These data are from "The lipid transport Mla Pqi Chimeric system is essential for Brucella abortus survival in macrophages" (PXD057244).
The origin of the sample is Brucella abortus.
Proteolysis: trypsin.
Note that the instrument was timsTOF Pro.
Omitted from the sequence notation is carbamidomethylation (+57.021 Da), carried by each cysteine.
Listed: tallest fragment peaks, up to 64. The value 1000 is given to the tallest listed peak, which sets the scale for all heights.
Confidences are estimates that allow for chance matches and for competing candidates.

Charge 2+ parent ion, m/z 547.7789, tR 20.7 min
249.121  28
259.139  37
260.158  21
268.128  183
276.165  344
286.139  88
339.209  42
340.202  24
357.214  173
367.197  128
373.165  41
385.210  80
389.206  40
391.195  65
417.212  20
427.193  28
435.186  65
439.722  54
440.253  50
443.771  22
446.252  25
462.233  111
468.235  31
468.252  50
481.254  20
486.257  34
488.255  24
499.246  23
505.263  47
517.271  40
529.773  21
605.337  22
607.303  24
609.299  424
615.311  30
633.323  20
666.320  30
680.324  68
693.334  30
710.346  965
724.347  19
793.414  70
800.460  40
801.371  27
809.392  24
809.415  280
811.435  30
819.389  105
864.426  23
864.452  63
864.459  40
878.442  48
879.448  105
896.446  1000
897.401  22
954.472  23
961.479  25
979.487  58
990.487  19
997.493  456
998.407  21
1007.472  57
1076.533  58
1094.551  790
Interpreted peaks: y2 +TR 276.165 | y3 +D 391.195 | y4 +A 462.233 | y5 +F 609.299 | y6 +T 710.346 | y7 +V 809.415 | y8 +S 896.446 | y9 +T 997.493 | y9^2 499.246 | b3 +PTS 286.139 | b4 +V 385.210 | b5 +T 486.257 | b6 +F 633.323 | b8 +AD 819.389 | y2-NH3 259.139 | y8-H2O 878.442 | y8-H2O^2 439.722 | y9-H2O 979.487 | b3-H2O 268.128 | b4-H2O 367.197 | b6-H2O 615.311 | b8-H2O 801.371 | a4 357.214 | precursor 1094.551 | int TF 249.121 | int TSVT 389.206 | int TFAD 435.186
Top hit: PTSVTFADTR
Certainty: 99%
Calculated mass: 1093.5404 Da | Intensity explained: 81% | Protein's organism: Brucella abortus | Order not shown by the fragments: T9-R10